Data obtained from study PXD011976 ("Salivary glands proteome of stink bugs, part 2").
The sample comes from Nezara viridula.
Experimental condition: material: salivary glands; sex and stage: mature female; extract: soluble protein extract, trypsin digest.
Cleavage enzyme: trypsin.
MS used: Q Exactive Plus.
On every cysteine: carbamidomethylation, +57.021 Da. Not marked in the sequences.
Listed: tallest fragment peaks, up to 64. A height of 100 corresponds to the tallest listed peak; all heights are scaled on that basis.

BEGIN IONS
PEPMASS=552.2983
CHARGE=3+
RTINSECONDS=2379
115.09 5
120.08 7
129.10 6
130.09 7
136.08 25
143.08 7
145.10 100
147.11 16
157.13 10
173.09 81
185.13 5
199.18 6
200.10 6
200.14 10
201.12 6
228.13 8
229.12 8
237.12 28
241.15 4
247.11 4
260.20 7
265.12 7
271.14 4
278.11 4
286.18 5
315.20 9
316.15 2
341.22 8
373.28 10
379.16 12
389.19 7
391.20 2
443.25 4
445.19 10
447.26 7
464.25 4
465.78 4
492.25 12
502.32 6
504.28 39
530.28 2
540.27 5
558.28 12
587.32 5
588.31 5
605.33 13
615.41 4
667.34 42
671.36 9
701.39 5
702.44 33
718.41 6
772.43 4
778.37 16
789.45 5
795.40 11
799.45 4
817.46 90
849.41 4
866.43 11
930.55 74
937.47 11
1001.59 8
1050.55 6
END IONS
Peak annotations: y1 at 147.11; y5 at 447.26; y6 at 504.28; y7 at 667.34; y8 at 795.40; y9 at 866.43; y10 at 937.47; y11 at 1050.55; b2 at 265.12; b3 at 379.16; b4 at 492.25; b5 at 605.33; b6 at 718.41; b7 at 789.45; y1-H2O at 129.10; y1-NH3 at 130.09; y3-H2O at 315.20; y8-NH3 at 778.37; y8-H2O++ at 389.19; y9-NH3 at 849.41; b2-H2O at 247.11; b5-H2O at 587.32; b5-NH3 at 588.31; b6-NH3 at 701.39; b7-NH3 at 772.43; a2 at 237.12; a4 at 464.25; AAQ internal at 271.14; YGG internal at 278.11; NIL internal at 341.22; YNI internal at 391.20; immonium Y at 136.08
Plausible peptides:
- TYNILIAAQYGGGSVK	near certain, 99%
Modified residues: none
Precursor mass error: +0.3 ppm
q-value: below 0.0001
Protein match: Elongation factor 1-gamma (NEZAVI_LOCUS11495, A0A9P0MRW8)
Observed mass: 1653.873 Da
Order not fixed by the main ion series: T1-Y2, G12-V15
Probable second peptide in the scan: TAIDSLELLK, charge 2, m/z 551.82; its peaks: b2 at 173.09; y2 at 260.20; b3 at 286.18; y3 at 373.28; y4 at 502.32; y5 at 615.41; y6 at 702.44; y7 at 817.46; y8 at 930.55; y9 at 1001.59